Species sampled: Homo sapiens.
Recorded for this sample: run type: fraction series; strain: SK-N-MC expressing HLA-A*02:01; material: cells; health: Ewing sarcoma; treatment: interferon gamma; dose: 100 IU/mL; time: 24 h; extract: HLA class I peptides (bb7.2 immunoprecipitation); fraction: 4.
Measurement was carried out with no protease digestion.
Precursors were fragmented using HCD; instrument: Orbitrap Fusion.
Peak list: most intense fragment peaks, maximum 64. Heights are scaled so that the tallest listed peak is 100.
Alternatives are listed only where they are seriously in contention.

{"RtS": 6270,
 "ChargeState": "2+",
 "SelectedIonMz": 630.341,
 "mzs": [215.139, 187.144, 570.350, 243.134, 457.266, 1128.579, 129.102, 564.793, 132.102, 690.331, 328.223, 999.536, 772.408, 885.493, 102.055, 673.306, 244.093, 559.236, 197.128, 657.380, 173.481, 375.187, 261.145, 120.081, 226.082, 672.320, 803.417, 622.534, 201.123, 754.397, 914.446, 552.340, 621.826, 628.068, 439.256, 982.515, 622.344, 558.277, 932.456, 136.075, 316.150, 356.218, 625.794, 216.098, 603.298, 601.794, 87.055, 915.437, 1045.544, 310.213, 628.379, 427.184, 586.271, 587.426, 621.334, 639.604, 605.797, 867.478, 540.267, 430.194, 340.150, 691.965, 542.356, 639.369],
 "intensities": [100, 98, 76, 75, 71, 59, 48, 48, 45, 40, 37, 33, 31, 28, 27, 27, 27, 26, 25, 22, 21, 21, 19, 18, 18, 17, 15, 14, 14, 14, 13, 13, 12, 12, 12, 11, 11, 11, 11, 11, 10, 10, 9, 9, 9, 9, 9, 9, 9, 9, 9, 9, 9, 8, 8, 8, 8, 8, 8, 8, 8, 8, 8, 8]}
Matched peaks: {"y1 +L": 132.102, "y2 +E": 261.145, "y3 +N": 375.187, "y5 +DL": 603.298, "y6 +S": 690.331, "y7 +I": 803.417, "y8 +E": 932.456, "y9 +L": 1045.544, "b2 +TL": 215.139, "b3 +L": 328.223, "b4 +E": 457.266, "b5 +I": 570.350, "b6 +S": 657.380, "b7 +D": 772.408, "b8 +L": 885.493, "b9 +N": 999.536, "b10 +E": 1128.579, "y2-H2O": 243.134, "y5-NH3": 586.271, "y6-H2O": 672.320, "y6-NH3": 673.306, "y8-H2O": 914.446, "y8-NH3": 915.437, "b2-H2O": 197.128, "b3-H2O": 310.213, "b4-H2O": 439.256, "b5-H2O": 552.340, "b6-H2O": 639.369, "b7-H2O": 754.397, "b8-H2O": 867.478, "b9-NH3": 982.515, "a2": 187.144, "a5": 542.356, "parent-H2O++": 621.334, "parent-NH3++": 621.826, "internal-IS": 201.123, "internal-NE-CO": 216.098, "internal-NE-H2O": 226.082, "internal-NE": 244.093, "internal-ISD": 316.150, "internal-LLE": 356.218, "internal-SDLN": 430.194, "Imm-N": 87.055, "Imm-E": 102.055}
Candidates:
- TLLEISDLNEL | 0.99
Mods: none
Explained intensity: 79%
Bond coverage: 9 of 10
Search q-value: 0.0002
Protein match: Large ribosomal subunit protein bL12m (MRPL12, P52815)
Position in protein: 75-85